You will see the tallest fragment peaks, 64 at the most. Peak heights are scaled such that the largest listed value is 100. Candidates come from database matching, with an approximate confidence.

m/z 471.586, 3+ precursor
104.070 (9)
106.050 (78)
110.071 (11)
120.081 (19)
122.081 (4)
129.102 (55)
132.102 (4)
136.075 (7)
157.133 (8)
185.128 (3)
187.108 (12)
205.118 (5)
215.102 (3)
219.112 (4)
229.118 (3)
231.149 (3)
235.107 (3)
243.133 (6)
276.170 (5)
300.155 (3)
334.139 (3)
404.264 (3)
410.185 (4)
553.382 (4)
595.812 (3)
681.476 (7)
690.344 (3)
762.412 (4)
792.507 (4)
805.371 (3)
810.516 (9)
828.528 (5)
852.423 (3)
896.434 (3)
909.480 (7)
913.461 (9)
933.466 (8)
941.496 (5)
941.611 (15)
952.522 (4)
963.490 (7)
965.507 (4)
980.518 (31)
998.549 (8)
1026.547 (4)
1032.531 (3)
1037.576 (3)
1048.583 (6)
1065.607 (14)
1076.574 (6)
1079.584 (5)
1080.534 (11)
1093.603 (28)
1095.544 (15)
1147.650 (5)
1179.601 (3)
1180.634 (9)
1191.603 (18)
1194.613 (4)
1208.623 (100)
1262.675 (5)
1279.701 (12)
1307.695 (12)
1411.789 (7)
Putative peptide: KFKDKDFALDVS (high)
Mods: none | Chemical formula: C65H101N15O20 | Calculated mass: 1411.7347 Da | Backbone bonds with an ion: 8 of 11 | Protein: Discoidin domain-containing receptor 2 (DDR2, Q16832) | Protein positions: 587-598 | Protein's organism: Homo sapiens | Order taken from the database: K1-F2, D4-D6
Peak labels:
y1: 106.050
y2: 205.118
b2: 276.170
b3: 404.264
b6: 762.412
b7: 909.480
b8: 980.518
b9: 1093.603
b10: 1208.623
b11: 1307.695
y2-18: 187.108
b8-17: 963.490
b9-17: 1076.574
b10-17: 1191.603
b10-18^2: 595.812
a8: 952.522
a9: 1065.607
a10: 1180.634
a11: 1279.701
internal AL-28: 157.133
internal AL: 185.128
internal DV: 215.102
internal FA: 219.112
internal LD: 229.118
internal ALD: 300.155
internal DFA: 334.139
F immonium: 120.081

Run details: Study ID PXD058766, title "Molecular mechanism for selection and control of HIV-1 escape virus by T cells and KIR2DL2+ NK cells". The study covers Homo sapiens and Human immunodeficiency virus 1. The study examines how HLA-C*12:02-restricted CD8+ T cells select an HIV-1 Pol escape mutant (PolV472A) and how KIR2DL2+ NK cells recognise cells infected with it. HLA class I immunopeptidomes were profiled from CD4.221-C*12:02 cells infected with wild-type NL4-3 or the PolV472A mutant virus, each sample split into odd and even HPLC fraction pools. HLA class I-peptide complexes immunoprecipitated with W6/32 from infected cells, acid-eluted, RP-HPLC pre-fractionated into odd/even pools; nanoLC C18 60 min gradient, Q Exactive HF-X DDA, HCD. Enzyme field: none; sample not digested.